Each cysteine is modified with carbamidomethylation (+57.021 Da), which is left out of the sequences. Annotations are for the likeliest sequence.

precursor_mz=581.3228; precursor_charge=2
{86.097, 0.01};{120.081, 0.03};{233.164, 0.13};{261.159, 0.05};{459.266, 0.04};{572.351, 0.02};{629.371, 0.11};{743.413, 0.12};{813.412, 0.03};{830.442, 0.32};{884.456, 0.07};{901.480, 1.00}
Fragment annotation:
- 86.097: imm L/I
- 120.081: imm F
- 233.164: a2
- 261.159: b2
- 459.266: y4
- 572.351: y5
- 629.371: y6
- 743.413: y7
- 813.412: y8-NH3
- 830.442: y8
- 884.456: y9-NH3
- 901.480: y9
ID: FIASNGLNAVR
Conf.: 99%
Alternative assignments: none
Modified residues: none; Elemental formula: C51H84N16O15; Theoretical neutral mass: 1160.6302 Da; Precursor mass error: +0.7 ppm; Observed mass: 1160.631 Da

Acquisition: Cleaved with trypsin. Data acquired on Q Exactive.